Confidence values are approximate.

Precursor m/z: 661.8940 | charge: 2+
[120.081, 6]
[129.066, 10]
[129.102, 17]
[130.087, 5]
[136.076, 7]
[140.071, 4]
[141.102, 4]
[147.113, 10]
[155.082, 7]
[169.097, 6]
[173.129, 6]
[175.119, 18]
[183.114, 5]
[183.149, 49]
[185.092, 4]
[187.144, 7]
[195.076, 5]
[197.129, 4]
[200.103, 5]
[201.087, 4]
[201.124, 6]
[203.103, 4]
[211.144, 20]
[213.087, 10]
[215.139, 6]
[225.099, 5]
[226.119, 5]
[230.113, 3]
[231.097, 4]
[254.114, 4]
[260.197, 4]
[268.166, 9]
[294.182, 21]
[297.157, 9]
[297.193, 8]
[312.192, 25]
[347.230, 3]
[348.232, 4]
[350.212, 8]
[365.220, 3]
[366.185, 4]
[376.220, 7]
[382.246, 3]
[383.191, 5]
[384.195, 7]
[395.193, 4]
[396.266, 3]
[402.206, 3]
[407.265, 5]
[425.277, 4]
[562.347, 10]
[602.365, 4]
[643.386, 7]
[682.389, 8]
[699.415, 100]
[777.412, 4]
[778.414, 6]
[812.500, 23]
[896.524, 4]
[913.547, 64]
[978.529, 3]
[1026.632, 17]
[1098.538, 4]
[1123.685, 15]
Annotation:
- 129.066: b2
- 141.102: int AP-CO
- 169.097: int AP
- 175.119: y1
- 183.149: int PI-CO
- 187.144: int IT-CO
- 197.129: int IT-H2O
- 200.103: b3
- 211.144: int PI
- 215.139: int IT
- 226.119: int GAP
- 294.182: int PIT-H2O
- 297.157: b4
- 297.193: int PAK
- 312.192: int PIT
- 350.212: y6++
- 425.277: int PITL
- 562.347: y10++
- 602.365: y5
- 682.389: y6-NH3
- 699.415: y6
- 812.500: y7
- 896.524: y8-NH3
- 913.547: y8
- 1026.632: y9
- 1123.685: y10
Suggested sequence: AGAPITLPAKVER
Confidence: 0.99
Monoisotopic mass: 1321.7718 Da
Mass error: +1.3 ppm
Share of listed intensity explained: 69%
Bonds covered: 8 of 12
Protein match: Iron compound ABC transporter, periplasmic iron compound-binding protein, putative (TDE_2234, Q73KI4)
Taxon: Treponema denticola

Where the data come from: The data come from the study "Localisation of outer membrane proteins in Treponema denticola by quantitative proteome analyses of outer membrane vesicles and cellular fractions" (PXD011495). Species sampled: Treponema denticola ATCC 35405. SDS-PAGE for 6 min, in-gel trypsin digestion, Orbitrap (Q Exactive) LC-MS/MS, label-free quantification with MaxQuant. Recorded for this sample: strain: ATCC 35405. Proteins were cut into peptides with trypsin. MS2 spectra: HCD, acquired on Q Exactive.